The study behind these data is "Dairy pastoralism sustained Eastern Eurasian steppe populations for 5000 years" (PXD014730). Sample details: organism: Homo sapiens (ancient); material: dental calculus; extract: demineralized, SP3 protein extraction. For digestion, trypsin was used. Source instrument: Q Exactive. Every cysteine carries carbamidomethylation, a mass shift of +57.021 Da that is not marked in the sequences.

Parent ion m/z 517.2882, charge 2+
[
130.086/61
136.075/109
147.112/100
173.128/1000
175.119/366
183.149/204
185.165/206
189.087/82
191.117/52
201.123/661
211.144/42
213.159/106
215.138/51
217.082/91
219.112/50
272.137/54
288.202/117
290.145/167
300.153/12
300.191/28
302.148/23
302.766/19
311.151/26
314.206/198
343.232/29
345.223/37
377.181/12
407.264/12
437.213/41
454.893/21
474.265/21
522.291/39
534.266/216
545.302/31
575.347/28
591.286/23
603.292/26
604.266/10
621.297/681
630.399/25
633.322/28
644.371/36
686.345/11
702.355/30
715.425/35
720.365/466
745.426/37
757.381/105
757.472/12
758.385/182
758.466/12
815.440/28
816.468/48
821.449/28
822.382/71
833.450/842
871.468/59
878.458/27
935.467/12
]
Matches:
1. TVLVSPFDR, probability 0.99
Modifications: none | Chemical formula: C47H76N12O14 | Precursor error: +1.4 ppm | Explained intensity: 72% | Precursor neutral mass: 1032.562 Da
Fragment assignments: 173.128 -> a_2; 833.450 -> y_7; 621.297 -> y_5; 201.123 -> b_2; 720.365 -> y_6; 175.119 -> y_1; 534.266 -> y_4; 185.165 -> int(VL-CO); 314.206 -> b_3; 290.145 -> y_2; 213.159 -> int(VL); 272.137 -> y_2-H2O; 437.213 -> y_3; 702.355 -> y_6-H2O; 300.191 -> int(LVS); 815.440 -> y_7-H2O; 311.151 -> y_5^2+; 603.292 -> y_5-H2O; 302.148 -> y_5-H2O^2+; 604.266 -> y_5-NH3